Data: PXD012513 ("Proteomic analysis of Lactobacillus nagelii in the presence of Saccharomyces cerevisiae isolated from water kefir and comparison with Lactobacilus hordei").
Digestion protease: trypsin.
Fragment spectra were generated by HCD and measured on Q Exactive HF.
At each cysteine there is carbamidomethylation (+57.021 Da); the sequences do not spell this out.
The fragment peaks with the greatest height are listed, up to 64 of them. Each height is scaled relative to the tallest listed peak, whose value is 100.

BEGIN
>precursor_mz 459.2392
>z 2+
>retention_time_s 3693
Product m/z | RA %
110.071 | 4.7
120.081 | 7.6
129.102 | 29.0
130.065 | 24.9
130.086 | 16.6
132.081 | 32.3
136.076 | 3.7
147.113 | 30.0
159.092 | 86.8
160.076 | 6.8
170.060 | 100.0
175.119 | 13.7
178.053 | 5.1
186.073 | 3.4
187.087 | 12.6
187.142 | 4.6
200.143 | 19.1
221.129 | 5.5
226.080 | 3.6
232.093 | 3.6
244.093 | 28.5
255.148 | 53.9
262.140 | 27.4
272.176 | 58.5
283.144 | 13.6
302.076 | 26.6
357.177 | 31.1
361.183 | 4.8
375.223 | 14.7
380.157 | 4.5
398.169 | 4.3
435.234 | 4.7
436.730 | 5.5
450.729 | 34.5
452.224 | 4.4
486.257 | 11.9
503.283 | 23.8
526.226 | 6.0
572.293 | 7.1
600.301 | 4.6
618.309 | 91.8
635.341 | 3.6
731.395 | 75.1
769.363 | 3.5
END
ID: WLDQIDK - firm
Chemical formula: C42H64N10O13
Mass error: -1.7 ppm
Backbone bonds with an ion: 6 of 6
Protein: Iron ABC transporter substrate-binding protein (BSQ49_09330, A0A3Q8CE20)
Residues: 270-276
Order taken from the database: none
Fragment ions: 129.10: y1-H2O, 130.09: y1-NH3, 147.11: y1, 159.09: W immonium, 244.09: internal DQ, 262.14: y2, 272.18: a2, 357.18: internal LDQ, 375.22: y3, 450.73: p-NH3²⁺, 486.26: y4-NH3, 503.28: y4, 526.23: b4-NH3, 600.30: y5-H2O, 618.31: y5, 731.40: y6